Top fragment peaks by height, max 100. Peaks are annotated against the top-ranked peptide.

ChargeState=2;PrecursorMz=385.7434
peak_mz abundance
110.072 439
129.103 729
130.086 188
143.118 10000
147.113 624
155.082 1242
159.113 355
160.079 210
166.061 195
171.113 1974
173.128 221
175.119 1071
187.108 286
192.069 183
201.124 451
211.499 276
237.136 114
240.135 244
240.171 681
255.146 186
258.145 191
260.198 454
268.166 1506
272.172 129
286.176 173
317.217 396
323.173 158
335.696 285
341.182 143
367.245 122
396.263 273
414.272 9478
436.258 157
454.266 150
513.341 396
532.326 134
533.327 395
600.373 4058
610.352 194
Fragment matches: y1 +K = 147.11, y2 +I = 260.20, y3 +G = 317.22, y4 +P = 414.27, y5 +V = 513.34, y6 +S = 600.37, b2 +AV = 171.11, b3 +S = 258.15, b5 +VP = 454.27, y1-H2O = 129.10, y1-NH3 = 130.09, y4-H2O = 396.26, b3-H2O = 240.14, b5-H2O = 436.26, a2 = 143.12, int(PG) = 155.08, int(VS-CO) = 159.11, int(VS) = 187.11, int(PGI) = 268.17, int(VSV) = 286.18, int(SVPG) = 341.18
Candidates: {"AVSVPGIK": "99%"}
PTMs: none
Monoisotopic mass: 769.4698 Da
Explained intensity: 86%
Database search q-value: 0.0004
From protein: Uncharacterized protein YwrF (ywrF, O05220)
Protein's organism: Bacillus subtilis

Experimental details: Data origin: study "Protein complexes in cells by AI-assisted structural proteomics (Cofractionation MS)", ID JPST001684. Sample species: Bacillus subtilis subsp. subtilis str. 168. Sample details: strain: 168. Enzyme used for proteolysis: trypsin. The spectra were recorded on Q Exactive.